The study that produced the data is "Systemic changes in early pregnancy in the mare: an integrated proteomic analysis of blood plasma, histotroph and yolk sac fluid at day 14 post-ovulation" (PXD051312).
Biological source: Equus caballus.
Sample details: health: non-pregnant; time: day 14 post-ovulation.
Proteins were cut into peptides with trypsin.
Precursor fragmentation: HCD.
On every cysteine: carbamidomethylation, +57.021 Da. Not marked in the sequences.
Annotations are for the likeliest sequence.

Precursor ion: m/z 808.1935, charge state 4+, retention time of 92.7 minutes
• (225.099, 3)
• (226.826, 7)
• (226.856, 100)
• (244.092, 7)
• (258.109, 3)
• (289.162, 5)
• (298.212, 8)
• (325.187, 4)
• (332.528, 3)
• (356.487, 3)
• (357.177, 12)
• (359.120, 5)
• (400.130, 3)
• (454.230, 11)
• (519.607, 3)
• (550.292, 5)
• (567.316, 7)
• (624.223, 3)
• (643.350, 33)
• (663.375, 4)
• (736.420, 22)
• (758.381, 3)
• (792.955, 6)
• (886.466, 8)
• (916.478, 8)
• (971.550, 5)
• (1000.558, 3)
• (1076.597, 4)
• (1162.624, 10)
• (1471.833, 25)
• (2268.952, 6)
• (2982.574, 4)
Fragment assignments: 643.350 y5; 1471.833 y12; 736.420 y12++; 357.177 internal LNE; 454.230 internal PLNE; 1162.624 y9; 886.466 y7; 298.212 b3; 916.478 b8; 567.316 internal PLNEL; 792.955 y13++; 289.162 y2; 359.120 internal DEN; 325.187 internal PLN; 758.381 y6
Sequence: VVVLDENFYPLNELIPLVYIKDPKENR (confidence 90%)
Modified residues: none | Elemental formula: C151H237N35O43 | Error: +0.4 ppm | Stretches of unproven order: L4-F8, Y9-L14, P16-V18, Y19-I20, P23-E25, N26-R27